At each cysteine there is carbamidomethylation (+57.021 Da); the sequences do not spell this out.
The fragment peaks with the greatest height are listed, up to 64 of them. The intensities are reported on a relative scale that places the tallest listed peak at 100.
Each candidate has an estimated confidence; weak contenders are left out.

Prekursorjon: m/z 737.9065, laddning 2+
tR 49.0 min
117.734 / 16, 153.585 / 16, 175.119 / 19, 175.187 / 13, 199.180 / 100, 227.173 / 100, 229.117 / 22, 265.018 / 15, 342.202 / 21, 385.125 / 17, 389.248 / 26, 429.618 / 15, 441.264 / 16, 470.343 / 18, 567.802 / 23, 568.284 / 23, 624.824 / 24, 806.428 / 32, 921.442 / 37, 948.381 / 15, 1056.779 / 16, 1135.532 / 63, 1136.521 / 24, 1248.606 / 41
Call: ILIDVDSSKDTLR (good, 90%)
PTMs: none
Error: -3.7 ppm
Bonds covered: 5 of 12
Source protein: Uncharacterized protein (NITMOv2_2883, A0A0K2GEK4)
Residues: 88-100
Marked peaks:
- 175.119: y(1)
- 199.180: a(2)
- 227.173: b(2)
- 229.117: internal-ID
- 342.202: internal-LID
- 389.248: y(3)
- 568.284: y(10)^2
- 624.824: y(11)^2
- 806.428: y(7)

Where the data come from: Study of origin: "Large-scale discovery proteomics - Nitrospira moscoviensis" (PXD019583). Sample species: Nitrospira moscoviensis. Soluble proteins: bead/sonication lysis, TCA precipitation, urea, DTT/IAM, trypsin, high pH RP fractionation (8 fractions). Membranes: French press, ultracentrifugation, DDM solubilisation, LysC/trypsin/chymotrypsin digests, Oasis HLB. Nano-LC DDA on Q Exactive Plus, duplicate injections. Recorded for this sample: run type: fraction series; strain: M-1; genome: NZ_CP011801.1; material: cells; medium: NOB mineral salts medium with nitrite; setting: membrane bioreactor, steady state; extract: soluble protein fraction, high pH reversed-phase fractionated; fraction: high pH fraction 5. Cleavage enzyme: trypsin.